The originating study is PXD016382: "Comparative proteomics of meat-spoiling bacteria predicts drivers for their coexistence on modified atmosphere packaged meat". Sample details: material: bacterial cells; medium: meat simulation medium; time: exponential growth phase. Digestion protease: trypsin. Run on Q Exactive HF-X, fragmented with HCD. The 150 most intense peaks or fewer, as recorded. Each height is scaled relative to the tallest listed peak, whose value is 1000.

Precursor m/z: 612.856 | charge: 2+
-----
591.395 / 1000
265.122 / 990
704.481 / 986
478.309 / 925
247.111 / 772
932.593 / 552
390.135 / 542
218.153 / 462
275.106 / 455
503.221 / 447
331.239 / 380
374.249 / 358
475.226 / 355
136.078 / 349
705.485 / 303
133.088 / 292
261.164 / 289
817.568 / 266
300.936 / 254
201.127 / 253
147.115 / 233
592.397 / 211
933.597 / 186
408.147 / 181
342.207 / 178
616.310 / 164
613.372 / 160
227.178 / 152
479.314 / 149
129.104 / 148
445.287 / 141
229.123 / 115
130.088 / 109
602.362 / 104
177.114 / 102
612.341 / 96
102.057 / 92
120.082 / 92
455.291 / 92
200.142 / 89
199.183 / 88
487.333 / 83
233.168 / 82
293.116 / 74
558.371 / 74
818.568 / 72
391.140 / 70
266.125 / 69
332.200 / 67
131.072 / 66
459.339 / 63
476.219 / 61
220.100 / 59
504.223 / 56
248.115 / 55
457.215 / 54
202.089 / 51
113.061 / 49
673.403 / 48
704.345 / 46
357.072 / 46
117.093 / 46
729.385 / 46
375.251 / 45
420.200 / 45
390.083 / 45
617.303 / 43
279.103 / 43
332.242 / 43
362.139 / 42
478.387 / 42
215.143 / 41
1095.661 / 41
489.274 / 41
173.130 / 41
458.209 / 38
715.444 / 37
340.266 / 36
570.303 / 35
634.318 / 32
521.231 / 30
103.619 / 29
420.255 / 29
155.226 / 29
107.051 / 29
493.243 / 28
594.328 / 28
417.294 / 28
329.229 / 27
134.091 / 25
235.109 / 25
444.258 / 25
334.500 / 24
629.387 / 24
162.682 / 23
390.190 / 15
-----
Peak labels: y1 +K at 147.115 | y2 +A at 218.153 | y3 +L at 331.239 | y4 +F at 478.309 | y5 +I at 591.395 | y6 +L at 704.481 | y7 +L at 817.568 | y8 +D at 932.593 | y9 +Y at 1095.661 | b2 +EY at 293.116 | b3 +D at 408.147 | b4 +L at 521.231 | b5 +L at 634.318 | y1-H2O at 129.104 | y1-NH3 at 130.088 | y2-H2O at 200.142 | y2-NH3 at 201.127 | b2-H2O at 275.106 | b3-H2O at 390.135 | b4-H2O at 503.221 | b5-H2O at 616.310 | b6-H2O at 729.385 | a1 at 102.057 | a2 at 265.122 | internal LL-CO at 199.183 | internal LL at 227.178 | internal DL at 229.123 | internal IF-CO at 233.168 | internal IF at 261.164 | internal YD at 279.103 | internal FLA at 332.200 | internal LLI at 340.266 | internal DLL at 342.207 | internal LIF at 374.249 | internal IFLA at 445.287 | internal DLLI at 455.291 | internal LLIF at 487.333 | imm(F) at 120.082 | imm(Y) at 136.078 | a2 13C at 266.125 | y3 13C at 332.242 | internal LIF 13C at 375.251 | b3-H2O 13C at 391.140 | y4 13C at 479.314 | b4-H2O 13C at 504.223 | y5 13C at 592.397 | y6 13C at 705.485 | y7 13C at 818.568 | y8 13C at 933.597
Match: EYDLLIFLAK - 99%
PTMs: none
Chemical formula: C60H93N11O16
Matched intensity: 76%
Cleavages seen: 9 of 9
Measured neutral mass: 1223.697 Da
Order not shown by the fragments: none